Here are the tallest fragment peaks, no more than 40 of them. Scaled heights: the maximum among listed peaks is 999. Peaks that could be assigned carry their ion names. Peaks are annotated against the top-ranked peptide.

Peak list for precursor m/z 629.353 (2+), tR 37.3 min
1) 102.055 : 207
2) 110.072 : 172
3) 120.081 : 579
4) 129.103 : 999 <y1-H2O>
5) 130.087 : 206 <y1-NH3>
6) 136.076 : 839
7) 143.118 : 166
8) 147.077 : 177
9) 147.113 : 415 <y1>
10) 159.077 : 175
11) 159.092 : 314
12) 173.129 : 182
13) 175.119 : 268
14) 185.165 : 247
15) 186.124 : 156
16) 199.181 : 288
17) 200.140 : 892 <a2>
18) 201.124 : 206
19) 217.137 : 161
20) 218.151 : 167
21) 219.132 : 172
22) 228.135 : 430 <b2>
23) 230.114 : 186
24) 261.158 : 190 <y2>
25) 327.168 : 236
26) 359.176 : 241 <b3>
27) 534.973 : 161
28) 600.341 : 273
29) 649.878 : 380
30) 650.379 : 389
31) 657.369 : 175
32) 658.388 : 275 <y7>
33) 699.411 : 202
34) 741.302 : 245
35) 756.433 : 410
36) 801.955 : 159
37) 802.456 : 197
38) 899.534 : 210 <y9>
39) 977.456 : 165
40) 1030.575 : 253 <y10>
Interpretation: NIMLQGGALVNK
Probability correct: 90%
Also possible: none in contention
Modifications: none
Elemental formula: C54H96N16O16S
Calculated monoisotopic mass: 1256.6911 Da
Matched intensity: 35%
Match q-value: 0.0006
Observed mass: 1256.691 Da
Residues the ladder does not order: N1-I2, L4-Q5, G6-V10

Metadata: Sample details: organism: mouse cecal microbiota; treatment: 100% U-13C glucose labelling; medium: deoxygenated M9 medium with 0.3 g/L sodium thioglycolate; setting: anaerobic incubation. The digestion used trypsin. The peptide ions were fragmented by HCD; the mass spectrometer was Orbitrap Fusion Lumos.